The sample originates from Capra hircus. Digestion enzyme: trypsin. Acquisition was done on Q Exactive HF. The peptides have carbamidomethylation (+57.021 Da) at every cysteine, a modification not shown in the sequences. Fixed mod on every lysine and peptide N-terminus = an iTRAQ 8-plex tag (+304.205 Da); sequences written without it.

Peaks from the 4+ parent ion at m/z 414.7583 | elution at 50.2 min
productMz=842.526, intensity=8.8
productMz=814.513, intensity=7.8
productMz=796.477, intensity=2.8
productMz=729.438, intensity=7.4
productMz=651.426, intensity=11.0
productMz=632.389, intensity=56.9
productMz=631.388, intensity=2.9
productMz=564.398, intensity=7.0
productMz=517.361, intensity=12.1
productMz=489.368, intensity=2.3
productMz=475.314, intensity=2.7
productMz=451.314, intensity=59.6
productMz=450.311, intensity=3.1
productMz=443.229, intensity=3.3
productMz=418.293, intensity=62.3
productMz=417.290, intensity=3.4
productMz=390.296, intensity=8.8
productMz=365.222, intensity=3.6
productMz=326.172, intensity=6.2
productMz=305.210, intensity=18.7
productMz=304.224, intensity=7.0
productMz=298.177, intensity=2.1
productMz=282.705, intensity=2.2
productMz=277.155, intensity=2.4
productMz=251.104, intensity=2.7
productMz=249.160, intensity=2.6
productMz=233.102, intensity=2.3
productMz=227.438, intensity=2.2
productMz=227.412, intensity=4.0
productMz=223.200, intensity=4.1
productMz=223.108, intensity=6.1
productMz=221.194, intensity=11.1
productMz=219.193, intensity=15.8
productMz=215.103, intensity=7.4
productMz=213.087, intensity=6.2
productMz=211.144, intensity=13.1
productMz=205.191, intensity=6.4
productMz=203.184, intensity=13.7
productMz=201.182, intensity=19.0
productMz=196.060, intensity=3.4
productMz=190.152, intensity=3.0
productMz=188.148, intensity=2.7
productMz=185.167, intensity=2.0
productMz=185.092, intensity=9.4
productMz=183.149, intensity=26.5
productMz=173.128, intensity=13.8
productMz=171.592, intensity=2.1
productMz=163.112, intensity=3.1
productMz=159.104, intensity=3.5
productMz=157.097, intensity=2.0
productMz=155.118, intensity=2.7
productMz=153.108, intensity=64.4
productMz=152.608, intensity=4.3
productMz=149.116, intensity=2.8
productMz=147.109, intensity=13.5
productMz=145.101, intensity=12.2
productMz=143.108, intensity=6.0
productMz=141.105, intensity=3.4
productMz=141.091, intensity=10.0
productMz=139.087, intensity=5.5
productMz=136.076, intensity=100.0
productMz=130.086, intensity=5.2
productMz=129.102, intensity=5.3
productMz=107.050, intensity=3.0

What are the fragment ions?
y1 +K at 451.314, y2 +I at 564.398, y2++ at 282.705, y3 +S at 651.426, b1 +L at 418.293, b2 +V at 517.361, b3 +D at 632.389, b4 +P at 729.438, b5 +L at 842.526, y4-H2O at 796.477, a1 at 390.296, a2 at 489.368, PL-CO internal at 183.149, DP-CO internal at 185.092, PL internal at 211.144, DP internal at 213.087, VD internal at 215.103, LY-CO internal at 249.160, LY internal at 277.155, immonium Y at 136.076, tag ion at 305.210

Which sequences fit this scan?
LVDPLYSIK
Probability correct: 0.99
Alternative assignments: none in contention